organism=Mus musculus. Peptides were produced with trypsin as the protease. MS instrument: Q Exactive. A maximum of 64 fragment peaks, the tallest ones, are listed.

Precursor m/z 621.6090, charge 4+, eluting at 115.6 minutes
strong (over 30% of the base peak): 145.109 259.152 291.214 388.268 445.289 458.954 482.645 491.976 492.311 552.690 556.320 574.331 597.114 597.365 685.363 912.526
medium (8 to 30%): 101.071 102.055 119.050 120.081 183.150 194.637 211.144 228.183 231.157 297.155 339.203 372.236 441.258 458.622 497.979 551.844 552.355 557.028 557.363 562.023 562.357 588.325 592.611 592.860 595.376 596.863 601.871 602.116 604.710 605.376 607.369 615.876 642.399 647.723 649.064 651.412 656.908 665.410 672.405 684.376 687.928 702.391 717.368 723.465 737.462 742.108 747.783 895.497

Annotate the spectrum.
y1 at 291.214; y2 at 388.268; y2++ at 194.637; y3 at 445.289; y4 at 574.331; y5 at 702.391; y7 at 912.526; y9++ at 642.399; y11+++ at 557.028; y13+++ at 649.064; b1 at 259.152; b2 at 372.236; y4-H2O at 556.320; y5-H2O at 684.376; y5-NH3 at 685.363; y7-NH3 at 895.497; b3-H3PO4 at 441.258; b4-H3PO4 at 588.325; b5-H3PO4 at 717.368; b8-H3PO4++ at 687.928; b9-H3PO4++ at 737.462; a1 at 231.157; prec-H3PO4++++ at 597.114; int PL-CO at 183.150; int PL at 211.144; int PLQ at 339.203; imm. Q at 101.071; imm. E at 102.055; imm. F at 120.081; cleaved tag at 145.109; y11+++ iso1 at 557.363; prec-H3PO4++++ iso1 at 597.365

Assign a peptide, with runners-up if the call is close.
[+144.1021]-NLS[+79.9663]FEIK[+144.1021]K[+144.1021]VPLQEGPK[+144.1021]
Reliability: 0.99
Next best: none in contention

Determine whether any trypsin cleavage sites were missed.
2 altogether: after K7 and K8.

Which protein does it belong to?
Tyrosine-protein phosphatase non-receptor type 12 (Ptpn12, P35831), residues 432 to 447.